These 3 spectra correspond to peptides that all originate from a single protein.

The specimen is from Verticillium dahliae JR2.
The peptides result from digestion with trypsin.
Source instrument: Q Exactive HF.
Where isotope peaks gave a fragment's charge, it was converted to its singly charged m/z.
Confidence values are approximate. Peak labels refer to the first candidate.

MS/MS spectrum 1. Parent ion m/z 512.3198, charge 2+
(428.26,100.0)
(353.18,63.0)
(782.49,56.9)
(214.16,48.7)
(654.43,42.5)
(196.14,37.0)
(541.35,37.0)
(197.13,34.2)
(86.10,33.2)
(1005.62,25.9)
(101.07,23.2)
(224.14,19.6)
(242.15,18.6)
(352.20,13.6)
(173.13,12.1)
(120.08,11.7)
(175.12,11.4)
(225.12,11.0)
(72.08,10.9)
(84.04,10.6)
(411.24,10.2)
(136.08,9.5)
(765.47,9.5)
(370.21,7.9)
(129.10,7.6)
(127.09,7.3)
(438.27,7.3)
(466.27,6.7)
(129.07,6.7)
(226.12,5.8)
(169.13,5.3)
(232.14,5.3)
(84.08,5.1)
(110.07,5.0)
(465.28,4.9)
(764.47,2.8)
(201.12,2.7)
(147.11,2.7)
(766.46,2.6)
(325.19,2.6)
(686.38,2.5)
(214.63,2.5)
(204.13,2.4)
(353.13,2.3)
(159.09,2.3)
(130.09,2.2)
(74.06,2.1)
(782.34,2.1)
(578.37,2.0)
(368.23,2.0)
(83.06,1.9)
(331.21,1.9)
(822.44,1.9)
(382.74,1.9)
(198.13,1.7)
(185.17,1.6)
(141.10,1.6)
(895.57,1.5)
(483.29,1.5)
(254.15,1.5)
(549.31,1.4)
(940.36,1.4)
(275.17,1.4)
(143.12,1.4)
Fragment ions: 428.26 y4; 353.18 b3-NH3; 782.49 y7; 214.16 a2; 654.43 y6; 541.35 y5; 197.13 internal PV; 86.10 immonium L/I; 101.07 a1; 224.14 b2-H2O; 242.15 b2; 352.20 b3-H2O; 175.12 y1; 225.12 b2-NH3; 72.08 immonium V; 84.04 immonium Q-NH3; 411.24 y4-NH3; 765.47 y7-NH3; 370.21 b3; 466.27 b4-NH3; 169.13 internal PV-CO; 232.14 y2; 465.28 b4-H2O; 214.63 y4^2; 578.37 b5-H2O; 331.21 y3; 895.57 y8; 483.29 b4; 254.15 internal PVG
Candidates:
#1 QIQIIPVGR (99%)

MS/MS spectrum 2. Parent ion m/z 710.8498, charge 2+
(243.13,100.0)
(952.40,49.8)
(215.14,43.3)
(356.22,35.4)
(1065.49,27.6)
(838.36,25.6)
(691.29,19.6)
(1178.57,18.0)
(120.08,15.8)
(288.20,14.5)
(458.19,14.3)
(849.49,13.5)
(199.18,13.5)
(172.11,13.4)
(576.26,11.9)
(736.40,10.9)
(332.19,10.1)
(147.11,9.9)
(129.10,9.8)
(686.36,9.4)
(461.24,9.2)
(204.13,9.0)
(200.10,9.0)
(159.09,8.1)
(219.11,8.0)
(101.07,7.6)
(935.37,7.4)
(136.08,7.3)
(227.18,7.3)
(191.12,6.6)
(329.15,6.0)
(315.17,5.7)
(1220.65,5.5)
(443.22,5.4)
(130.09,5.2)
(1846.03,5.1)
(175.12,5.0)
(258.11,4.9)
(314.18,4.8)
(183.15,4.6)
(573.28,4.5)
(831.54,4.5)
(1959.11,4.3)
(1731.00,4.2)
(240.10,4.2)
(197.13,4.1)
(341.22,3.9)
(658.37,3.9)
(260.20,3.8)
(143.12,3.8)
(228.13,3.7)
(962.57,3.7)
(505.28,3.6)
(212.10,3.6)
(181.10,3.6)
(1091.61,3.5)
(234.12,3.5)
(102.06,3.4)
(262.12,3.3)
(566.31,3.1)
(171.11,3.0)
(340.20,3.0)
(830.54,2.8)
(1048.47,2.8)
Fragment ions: 243.13 b2; 952.40 y8; 215.14 a2; 356.22 b3; 1065.49 y9; 838.36 y7; 691.29 y6; 1178.57 y10; 120.08 immonium F; 199.18 internal LL-CO; 576.26 y5; 332.19 y3; 147.11 y1; 129.10 y1-H2O; 461.24 y4; 204.13 y2; 101.07 immonium Q; 935.37 y8-NH3; 227.18 internal LL; 315.17 y3-NH3; 443.22 y4-H2O; 130.09 y1-NH3; 258.11 internal EQ; 314.18 y3-H2O; 240.10 internal EQ-H2O; 341.22 internal LLN; 228.13 internal LN; 234.12 internal NF-CO; 102.06 immonium E; 262.12 internal NF
Candidates:
#1 LELLNFDDEQGK (99%)

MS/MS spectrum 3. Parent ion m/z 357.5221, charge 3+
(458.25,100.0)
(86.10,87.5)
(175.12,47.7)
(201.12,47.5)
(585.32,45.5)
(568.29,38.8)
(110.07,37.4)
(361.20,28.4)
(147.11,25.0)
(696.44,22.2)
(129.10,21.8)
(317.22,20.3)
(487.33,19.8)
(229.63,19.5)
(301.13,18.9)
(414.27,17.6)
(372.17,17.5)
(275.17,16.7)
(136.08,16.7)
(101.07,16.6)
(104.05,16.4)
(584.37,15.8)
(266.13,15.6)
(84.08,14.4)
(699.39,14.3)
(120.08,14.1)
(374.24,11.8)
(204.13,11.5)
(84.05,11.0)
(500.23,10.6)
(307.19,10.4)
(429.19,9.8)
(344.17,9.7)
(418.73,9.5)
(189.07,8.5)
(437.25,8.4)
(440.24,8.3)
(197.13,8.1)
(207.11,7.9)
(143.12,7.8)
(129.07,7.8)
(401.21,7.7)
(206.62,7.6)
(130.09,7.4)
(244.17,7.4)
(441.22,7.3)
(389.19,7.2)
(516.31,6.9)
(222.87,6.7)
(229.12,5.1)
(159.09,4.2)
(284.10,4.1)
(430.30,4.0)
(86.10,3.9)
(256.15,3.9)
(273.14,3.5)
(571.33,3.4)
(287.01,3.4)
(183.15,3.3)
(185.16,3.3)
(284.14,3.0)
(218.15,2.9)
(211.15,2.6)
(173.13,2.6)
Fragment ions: 458.25 y3; 86.10 immonium L/I; 175.12 y1; 110.07 immonium H; 361.20 y2; 229.63 y3^2; 301.13 internal YH; 372.17 b3; 136.08 immonium Y; 101.07 immonium Q; 266.13 internal HQ; 699.39 y5; 84.05 immonium Q-NH3; 500.23 b4; 429.19 internal YHQ; 344.17 a3; 418.73 y6^2; 207.11 a2; 441.22 y3-NH3; 159.09 immonium W; 256.15 internal PW-CO; 273.14 internal YH-CO; 571.33 y4; 183.15 internal LP-CO; 284.14 internal PW; 211.15 internal LP
Candidates:
#1 AYHQLPWR (99%)

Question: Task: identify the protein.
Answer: threonine--tRNA ligase (BJF96_g10017, A0A2J8FLJ8).

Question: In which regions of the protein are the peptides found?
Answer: LELLNFDDEQGK (147-158), AYHQLPWR (436-443), QIQIIPVGR (682-690).

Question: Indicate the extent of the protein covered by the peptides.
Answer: Out of 799 residues, 29; that is 4%.